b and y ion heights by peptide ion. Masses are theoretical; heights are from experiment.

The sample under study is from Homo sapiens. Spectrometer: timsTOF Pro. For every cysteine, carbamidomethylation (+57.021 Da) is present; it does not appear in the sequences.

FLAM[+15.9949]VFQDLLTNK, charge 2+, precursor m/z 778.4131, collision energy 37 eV
261.156 100 (y(2));
261.160 81 (b(2));
332.197 62 (b(3));
362.203 62 (y(3));
475.287 53 (y(4));
479.232 72 (b(4));
578.301 53 (b(5));
588.372 31 (y(5));
703.398 41 (y(6));
725.369 42 (b(6));
831.457 35 (y(7));
978.525 34 (y(8));
1077.594 29 (y(9));
1081.539 20 (b(9));
1194.623 21 (b(10));
1224.629 28 (y(10));
1295.666 27 (y(11));
1295.670 26 (b(11));
1408.750 13 (y(12))

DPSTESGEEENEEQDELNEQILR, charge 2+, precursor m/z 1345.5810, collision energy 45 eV
288.203 35 (y(2));
401.287 87 (y(3));
529.346 68 (y(4));
530.209 100 (b(5));
617.241 45 (b(6));
658.388 47 (y(5));
674.263 29 (b(7));
772.431 46 (y(6));
803.305 45 (b(8));
885.515 53 (y(7));
932.348 66 (b(9));
1014.558 57 (y(8));
1061.391 46 (b(10));
1129.585 28 (y(9));
1175.433 48 (b(11));
1257.643 91 (y(10));
1433.519 50 (b(13))

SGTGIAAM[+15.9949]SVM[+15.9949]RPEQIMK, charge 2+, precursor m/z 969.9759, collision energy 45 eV
246.108 47 (b(3));
278.153 65 (y(2));
303.130 63 (b(4));
391.237 58 (y(3));
416.214 62 (b(5));
487.251 100 (b(6));
519.296 82 (y(4));
558.288 9 (b(7));
705.324 22 (b(8));
745.391 34 (y(6));
792.356 25 (b(9));
1048.528 47 (y(8));
1147.596 12 (y(9));
1194.561 31 (b(12));
1234.628 34 (y(10));
1381.664 23 (y(11));
1523.738 38 (y(13))

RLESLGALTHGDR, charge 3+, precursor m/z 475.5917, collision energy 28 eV
242.617 21 (y(4)++);
270.192 12 (b(2));
290.146 11 (y(2));
293.141 47 (y(5)++);
347.167 29 (y(3));
349.683 27 (y(6)++);
364.208 12 (b(7)++);
399.235 32 (b(3));
470.254 18 (y(9)++);
484.226 51 (y(4));
486.267 18 (b(4));
585.274 100 (y(5));
599.351 10 (b(5));
625.828 13 (b(12)++);
656.373 43 (b(6));
698.358 12 (y(6));
727.410 40 (b(7));
769.395 10 (y(7));
826.417 10 (y(8));
840.494 14 (b(8));
939.501 16 (y(9));
941.541 15 (b(9))

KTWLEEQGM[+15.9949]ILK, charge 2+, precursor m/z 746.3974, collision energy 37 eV
230.150 31 (b(2));
260.197 17 (y(2));
373.281 7 (y(3));
416.229 21 (b(3));
520.316 47 (y(4));
529.313 37 (b(4));
577.338 23 (y(5));
658.356 70 (b(5));
705.396 33 (y(6));
787.398 9 (b(6));
834.439 100 (y(7));
915.457 26 (b(7));
963.482 16 (y(8));
972.479 15 (b(8));
1076.566 7 (y(9));
1232.598 52 (b(10));
1262.645 19 (y(10));
1363.693 27 (y(11))

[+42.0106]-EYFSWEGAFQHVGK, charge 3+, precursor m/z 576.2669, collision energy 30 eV
303.203 73 (y(3));
335.124 100 (b(2));
422.227 38 (y(8)++);
440.262 57 (y(4));
482.192 25 (b(3));
486.749 37 (y(9)++);
568.320 41 (y(5));
569.224 52 (b(4));
579.788 32 (y(10)++);
623.304 34 (y(11)++);
696.838 84 (y(12)++);
715.389 39 (y(6));
786.426 12 (y(7));
843.447 62 (y(8));
884.346 52 (b(6));
972.490 27 (y(9));
1158.569 24 (y(10));
1245.601 25 (y(11))

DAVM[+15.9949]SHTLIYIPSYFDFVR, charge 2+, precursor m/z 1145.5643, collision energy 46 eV
421.256 48 (y(3));
520.207 50 (b(5));
536.283 67 (y(4));
657.266 74 (b(6));
683.351 100 (y(5));
758.314 39 (b(7));
871.398 40 (b(8));
984.482 30 (b(9));
1030.499 57 (y(8));
1147.545 68 (b(10));
1260.629 53 (b(11))

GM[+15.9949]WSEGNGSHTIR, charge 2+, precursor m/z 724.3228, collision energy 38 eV
389.251 48 (y(3));
391.143 97 (b(3));
478.175 100 (b(4));
613.342 74 (y(5));
670.363 100 (y(6));
784.406 83 (y(7));
841.427 54 (y(8));
970.470 74 (y(9));
1057.502 90 (y(10));
1059.395 62 (b(10));
1243.581 46 (y(11))

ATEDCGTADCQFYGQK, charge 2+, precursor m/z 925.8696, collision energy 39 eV
275.171 94 (y(2));
332.193 69 (y(3));
417.162 52 (b(4));
495.256 87 (y(4));
577.192 98 (b(5));
634.214 100 (b(6));
642.325 84 (y(5));
735.261 64 (b(7));
806.299 65 (b(8));
921.325 45 (b(9));
930.414 41 (y(7));
1045.441 56 (y(8));
1116.478 51 (y(9));
1217.526 12 (y(10));
1274.547 41 (y(11));
1434.578 36 (y(12));
1549.605 71 (y(13));
1704.626 31 (b(15))

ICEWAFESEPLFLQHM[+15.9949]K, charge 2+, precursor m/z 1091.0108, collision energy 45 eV
403.165 49 (b(3));
431.207 100 (y(3));
559.266 74 (y(4));
589.244 56 (b(4));
660.281 74 (b(5));
672.350 38 (y(5));
807.349 53 (b(6));
819.418 13 (y(6));
936.392 29 (b(7));
1029.555 24 (y(8));
1152.467 48 (b(9));
1245.630 24 (y(10));
1374.672 42 (y(11));
1592.778 70 (y(13))

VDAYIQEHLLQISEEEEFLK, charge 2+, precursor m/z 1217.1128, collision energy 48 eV
260.197 77 (y(2));
407.265 38 (y(3));
562.287 59 (b(5));
665.350 41 (y(5));
690.346 100 (b(6));
819.388 18 (b(7));
923.436 55 (y(7));
956.447 31 (b(8));
1010.468 84 (y(8));
1069.531 38 (b(9));
1123.552 55 (y(9));
1251.610 62 (y(10));
1364.694 96 (y(11));
1423.758 61 (b(12));
1639.833 30 (b(14))

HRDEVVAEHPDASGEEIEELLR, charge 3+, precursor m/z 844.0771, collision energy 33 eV
368.690 36 (b(6)++);
468.730 30 (b(8)++);
530.330 29 (y(4));
537.260 47 (b(9)++);
538.237 45 (b(4));
585.786 30 (b(10)++);
637.305 61 (b(5));
643.300 100 (b(11)++);
659.372 41 (y(5));
678.818 27 (b(12)++);
722.334 81 (b(13)++);
729.360 34 (y(13)++);
736.374 18 (b(6));
772.456 64 (y(6));
797.889 43 (y(14)++);
807.411 25 (b(7));
897.929 38 (y(16)++);
936.430 36 (b(17)++);
936.453 13 (b(8));
1073.512 16 (b(9));
1087.563 42 (y(9));
1174.595 14 (y(10));
1245.632 6 (y(11));
1360.659 15 (y(12));
1457.712 22 (y(13))

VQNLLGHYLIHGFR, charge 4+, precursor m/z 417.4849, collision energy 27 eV
228.134 27 (b(2));
315.180 10 (y(5)++);
379.209 22 (y(3));
516.268 23 (y(4));
521.783 30 (y(8)++);
550.293 42 (y(9)++);
606.835 22 (y(10)++);
629.352 100 (y(5));
742.436 25 (y(6));
905.499 10 (y(7));
1042.558 17 (y(8))

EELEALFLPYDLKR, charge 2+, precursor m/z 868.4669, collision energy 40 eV
259.092 33 (b(2));
303.214 11 (y(2));
372.177 55 (b(3));
416.298 44 (y(3));
501.219 46 (b(4));
531.325 16 (y(4));
572.256 24 (b(5));
685.340 77 (b(6));
694.388 26 (y(5));
791.441 100 (y(6));
832.409 67 (b(7));
904.525 39 (y(7));
945.493 33 (b(8));
1051.594 42 (y(8));
1164.678 19 (y(9));
1205.609 9 (b(10));
1235.715 9 (y(10));
1364.757 4 (y(11))